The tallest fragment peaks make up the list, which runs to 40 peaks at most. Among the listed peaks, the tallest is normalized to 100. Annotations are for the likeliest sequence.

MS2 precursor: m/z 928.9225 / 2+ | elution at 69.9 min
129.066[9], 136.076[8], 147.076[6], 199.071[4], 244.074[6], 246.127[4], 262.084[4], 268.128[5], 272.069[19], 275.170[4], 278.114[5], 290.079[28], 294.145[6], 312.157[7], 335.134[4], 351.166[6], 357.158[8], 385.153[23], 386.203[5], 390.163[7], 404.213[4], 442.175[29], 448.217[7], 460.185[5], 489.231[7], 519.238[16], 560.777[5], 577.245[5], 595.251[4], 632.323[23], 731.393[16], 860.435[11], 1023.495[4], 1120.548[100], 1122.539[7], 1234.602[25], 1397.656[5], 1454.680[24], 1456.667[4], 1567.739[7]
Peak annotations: 136.076 [imm. Y], 262.084 [a2], 272.069 [b2-H2O], 275.170 [y2], 278.114 [internal YN], 290.079 [b2], 335.134 [internal GYN], 385.153 [b3-H2O], 386.203 [y3-H2O], 390.163 [internal PYE], 404.213 [y3], 442.175 [b4-H2O], 448.217 [internal LGYN], 460.185 [b4], 489.231 [internal PYEV], 519.238 [y4], 560.777 [y9++], 632.323 [y5], 731.393 [y6], 860.435 [y7], 1023.495 [y8], 1120.548 [y9], 1234.602 [y10], 1397.656 [y11], 1454.680 [y12]
Putative peptide: EC[Carbamidomethyl]LGYNPYEVLDEQK, probability 0.99
Formula: C81H121N19O29S
Monoisotopic mass: 1855.8298 Da
Cleavages seen: 12 of 14
Neutral mass: 1855.830 Da
Order taken from the database: E1-C2, Q14-K15

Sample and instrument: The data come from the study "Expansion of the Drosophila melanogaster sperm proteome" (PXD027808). Sample species: Drosophila melanogaster. Sample conditions: strain: w1118; material: sperm from seminal vesicles; time: 7 days old; medium: cornmeal medium. Protease: trypsin. Source instrument: Q Exactive.